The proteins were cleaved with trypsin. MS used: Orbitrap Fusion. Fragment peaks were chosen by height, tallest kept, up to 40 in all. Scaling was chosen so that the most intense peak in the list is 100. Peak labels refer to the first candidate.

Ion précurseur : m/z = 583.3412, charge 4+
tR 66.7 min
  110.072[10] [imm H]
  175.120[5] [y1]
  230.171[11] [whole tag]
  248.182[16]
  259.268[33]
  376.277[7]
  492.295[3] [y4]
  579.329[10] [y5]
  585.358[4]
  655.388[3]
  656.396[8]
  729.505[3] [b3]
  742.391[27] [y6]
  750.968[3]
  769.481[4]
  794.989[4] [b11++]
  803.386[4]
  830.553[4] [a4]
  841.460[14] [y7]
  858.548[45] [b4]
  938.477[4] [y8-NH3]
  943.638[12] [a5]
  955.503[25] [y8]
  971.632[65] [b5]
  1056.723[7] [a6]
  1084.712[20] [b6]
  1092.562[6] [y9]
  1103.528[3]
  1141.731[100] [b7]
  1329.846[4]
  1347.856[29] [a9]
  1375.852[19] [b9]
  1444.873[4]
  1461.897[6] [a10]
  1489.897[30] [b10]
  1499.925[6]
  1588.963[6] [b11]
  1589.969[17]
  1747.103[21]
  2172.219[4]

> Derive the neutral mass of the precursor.
(m/z − 1.00728) × 4 = 2329.336 Da.

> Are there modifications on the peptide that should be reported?
Yes. What should be reported: a TMT 6/10/11-plex tag on the N-terminus and a TMT 6/10/11-plex tag on K1.

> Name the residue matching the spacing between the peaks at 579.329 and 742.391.
For a gap of 163.062, the match is tyrosine (Y), with residue mass 163.063.

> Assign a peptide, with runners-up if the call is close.
[+229.1629]-K[+229.1629]AAELIGPHNVYSFGIR (confidence 99%)